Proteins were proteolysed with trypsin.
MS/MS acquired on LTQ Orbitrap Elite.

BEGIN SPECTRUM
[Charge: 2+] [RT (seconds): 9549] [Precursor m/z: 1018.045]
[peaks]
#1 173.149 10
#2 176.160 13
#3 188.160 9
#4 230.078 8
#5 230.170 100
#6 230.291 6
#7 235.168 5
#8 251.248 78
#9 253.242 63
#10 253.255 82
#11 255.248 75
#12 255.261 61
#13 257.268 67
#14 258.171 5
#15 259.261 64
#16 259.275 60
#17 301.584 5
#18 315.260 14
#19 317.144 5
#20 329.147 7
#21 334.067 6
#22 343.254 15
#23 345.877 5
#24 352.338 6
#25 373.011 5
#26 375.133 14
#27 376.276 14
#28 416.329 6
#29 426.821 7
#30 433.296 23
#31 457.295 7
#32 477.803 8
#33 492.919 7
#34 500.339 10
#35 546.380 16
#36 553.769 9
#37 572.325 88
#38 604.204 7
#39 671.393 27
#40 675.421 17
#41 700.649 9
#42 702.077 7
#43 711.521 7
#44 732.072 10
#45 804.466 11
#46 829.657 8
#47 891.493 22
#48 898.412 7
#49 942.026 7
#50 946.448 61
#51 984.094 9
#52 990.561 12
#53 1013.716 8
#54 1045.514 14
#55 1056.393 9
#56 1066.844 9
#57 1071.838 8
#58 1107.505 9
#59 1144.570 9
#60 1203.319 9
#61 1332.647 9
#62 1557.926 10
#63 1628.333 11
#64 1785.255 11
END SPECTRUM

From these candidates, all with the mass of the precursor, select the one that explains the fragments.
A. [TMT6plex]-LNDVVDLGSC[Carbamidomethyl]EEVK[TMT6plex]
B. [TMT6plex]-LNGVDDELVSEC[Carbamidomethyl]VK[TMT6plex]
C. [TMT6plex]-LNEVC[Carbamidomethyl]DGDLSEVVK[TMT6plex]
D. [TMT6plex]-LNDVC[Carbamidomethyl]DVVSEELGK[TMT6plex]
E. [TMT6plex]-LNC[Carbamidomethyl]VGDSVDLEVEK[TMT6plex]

Answer: D ([TMT6plex]-LNDVC[Carbamidomethyl]DVVSEELGK[TMT6plex]).

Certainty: high, 99%
Peak annotations:
ion	m/z
y1	376.276
y2	433.296
y3	546.380
y4	675.421
y5	804.466
y6	891.493
y7	990.561
b1	343.254
b2	457.295
b3	572.325
b4	671.393
b6	946.448
b7	1045.514
b8	1144.570
a1	315.260
internal-NDV	329.147
internal-DVC[Carbamidomethyl]	375.133
cleaved tag	230.170